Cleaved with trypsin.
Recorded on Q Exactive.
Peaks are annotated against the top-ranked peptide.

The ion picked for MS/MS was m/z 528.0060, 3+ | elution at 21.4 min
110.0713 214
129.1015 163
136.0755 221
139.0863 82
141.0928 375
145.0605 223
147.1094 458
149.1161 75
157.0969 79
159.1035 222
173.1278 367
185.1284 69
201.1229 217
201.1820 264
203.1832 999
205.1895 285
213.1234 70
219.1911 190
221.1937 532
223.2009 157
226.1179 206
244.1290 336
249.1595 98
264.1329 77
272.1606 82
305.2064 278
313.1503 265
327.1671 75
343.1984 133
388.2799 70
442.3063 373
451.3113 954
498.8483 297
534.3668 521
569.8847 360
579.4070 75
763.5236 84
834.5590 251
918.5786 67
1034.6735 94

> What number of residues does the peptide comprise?
Its length is 10 residues.

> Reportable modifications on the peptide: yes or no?
Yes, it carries an iTRAQ 8-plex tag on K9 and an iTRAQ 8-plex tag on K10.

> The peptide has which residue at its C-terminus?
It is lysine (K).

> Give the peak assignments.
{"y1 +K[+304.2054]": 451.3113, "y2^2+ +K[+304.2054]": 442.3063, "y3^2+ +L": 498.8483, "y4^2+ +A": 534.3668, "y5^2+ +A": 569.8847, "b2 +SG": 145.0605, "b3 +V": 244.1290, "b3-H2O": 226.1179, "b4-H2O": 313.1503, "tag ion": 305.2064}

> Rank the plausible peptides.
SGVSLAALK[+304.2054]K[+304.2054] (0.90)

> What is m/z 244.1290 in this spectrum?
m/z 244.1290 = b3; the first 3 residues (SGV), charge 1+.

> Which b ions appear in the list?
b2 and b3.